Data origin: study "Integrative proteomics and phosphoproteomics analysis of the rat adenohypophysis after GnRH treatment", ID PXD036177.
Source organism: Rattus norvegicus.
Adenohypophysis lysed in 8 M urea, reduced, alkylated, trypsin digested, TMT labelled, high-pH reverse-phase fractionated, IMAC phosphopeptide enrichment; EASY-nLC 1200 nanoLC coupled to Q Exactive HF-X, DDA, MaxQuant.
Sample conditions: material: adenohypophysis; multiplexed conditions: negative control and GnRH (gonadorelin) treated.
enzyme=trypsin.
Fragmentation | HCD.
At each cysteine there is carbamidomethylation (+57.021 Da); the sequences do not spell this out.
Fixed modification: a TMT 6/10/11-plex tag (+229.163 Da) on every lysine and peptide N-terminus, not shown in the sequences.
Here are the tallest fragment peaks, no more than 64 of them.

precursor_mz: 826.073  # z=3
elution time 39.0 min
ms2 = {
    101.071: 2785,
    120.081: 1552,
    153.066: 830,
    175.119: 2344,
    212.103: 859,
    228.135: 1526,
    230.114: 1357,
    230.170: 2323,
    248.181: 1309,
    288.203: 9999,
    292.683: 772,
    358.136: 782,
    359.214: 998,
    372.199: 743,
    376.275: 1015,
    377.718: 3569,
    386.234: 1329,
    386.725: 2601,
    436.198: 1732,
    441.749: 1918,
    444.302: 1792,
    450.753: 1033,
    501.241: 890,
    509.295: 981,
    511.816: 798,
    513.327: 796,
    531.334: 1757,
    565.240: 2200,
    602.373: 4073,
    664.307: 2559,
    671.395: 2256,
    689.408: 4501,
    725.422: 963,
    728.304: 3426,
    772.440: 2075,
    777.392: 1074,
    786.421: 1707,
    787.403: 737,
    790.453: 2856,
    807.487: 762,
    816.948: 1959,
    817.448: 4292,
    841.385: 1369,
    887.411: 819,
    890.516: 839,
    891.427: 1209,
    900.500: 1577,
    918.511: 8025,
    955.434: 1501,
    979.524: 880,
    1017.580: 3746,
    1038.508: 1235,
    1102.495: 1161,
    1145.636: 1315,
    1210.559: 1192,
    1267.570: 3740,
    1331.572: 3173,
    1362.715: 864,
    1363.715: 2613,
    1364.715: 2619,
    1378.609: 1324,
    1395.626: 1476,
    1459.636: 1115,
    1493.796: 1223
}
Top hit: TISASTQVQGGDFNLYENM(ox)R (99%)
Modified residues: oxidation on M19
Molecular formula: C102[13C]4H167N28[15N]O37S
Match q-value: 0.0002
Source protein: Dihydropyrimidinase-related protein 5 (Dpysl5, Q9JHU0)
Protein positions: 412-431
Species: Rattus norvegicus
Neutral mass: 2475.197 Da
Peak annotations: 101.071 = immonium Q, 120.081 = immonium F, 153.066 = y2-NH3^2, 175.119 = y1, 212.103 = internal TQ-H2O, 228.135 = internal QV, 230.114 = internal TQ, 230.170 = whole tag, 358.136 = internal QGGD, 372.199 = y3-CH4SO, 436.198 = y3, 444.302 = b2, 501.241 = y4-CH4SO, 513.327 = b3-H2O, 531.334 = b3, 565.240 = y4, 602.373 = b4, 664.307 = y5-CH4SO, 671.395 = b5-H2O, 689.408 = b5, 728.304 = y5, 772.440 = b6-H2O, 777.392 = y6-CH4SO, 790.453 = b6, 841.385 = y6, 890.516 = a7, 891.427 = y7-CH4SO, 900.500 = b7-H2O, 918.511 = b7, 955.434 = y7, 1017.580 = b8, 1038.508 = y8-CH4SO, 1102.495 = y8, 1145.636 = b9, 1267.570 = y11-CH4SO, 1331.572 = y11, 1395.626 = y12-CH4SO, 1459.636 = y12